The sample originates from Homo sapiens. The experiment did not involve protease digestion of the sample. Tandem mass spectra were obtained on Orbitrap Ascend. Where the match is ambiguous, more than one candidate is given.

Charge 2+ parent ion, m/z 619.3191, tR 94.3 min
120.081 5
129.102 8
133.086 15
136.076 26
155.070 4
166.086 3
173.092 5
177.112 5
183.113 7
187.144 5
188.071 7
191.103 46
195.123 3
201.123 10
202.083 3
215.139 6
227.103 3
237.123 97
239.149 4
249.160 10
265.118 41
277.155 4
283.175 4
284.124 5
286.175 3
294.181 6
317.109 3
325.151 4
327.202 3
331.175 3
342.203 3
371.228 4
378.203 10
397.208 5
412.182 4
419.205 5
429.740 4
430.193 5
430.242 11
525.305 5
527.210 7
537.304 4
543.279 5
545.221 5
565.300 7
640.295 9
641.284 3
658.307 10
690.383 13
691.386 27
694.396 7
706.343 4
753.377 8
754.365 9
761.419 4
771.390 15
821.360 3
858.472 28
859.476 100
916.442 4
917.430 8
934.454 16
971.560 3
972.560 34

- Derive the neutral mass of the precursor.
  Subtract 1.00728 from the m/z and multiply the result by 2: 1236.624 Da.

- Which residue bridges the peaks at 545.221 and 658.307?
  The step is 113.086; leucine or isoleucine (L/I) has residue mass 113.084 and matches it.

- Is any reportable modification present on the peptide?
  Modifications to report: none.

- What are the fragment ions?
  136.08 [imm(Y)]; 173.09 [y2-H2O]; 191.10 [y2]; 201.12 [a2]; 286.18 [y3-H2O]; 317.11 [int. NSD]; 325.15 [b3-H2O]; 342.20 [int. DLI]; 378.20 [int. YIT]; 412.18 [b4-H2O]; 430.19 [b4]; 527.21 [b5-H2O]; 545.22 [b5]; 640.30 [b6-H2O]; 641.28 [b6-NH3]; 658.31 [b6]; 753.38 [b7-H2O]; 754.37 [b7-NH3]; 771.39 [b7]; 916.44 [b8-H2O]; 917.43 [b8-NH3]; 934.45 [b8]

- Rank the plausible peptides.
  EVNSDLIYITA [high]

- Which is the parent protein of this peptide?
  Coagulation factor XIII A chain (F13A1, P00488), residues 435 to 445.

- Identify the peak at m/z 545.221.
  m/z 545.221 represents b5, namely the first 5 residues (EVNSD), charge 1+.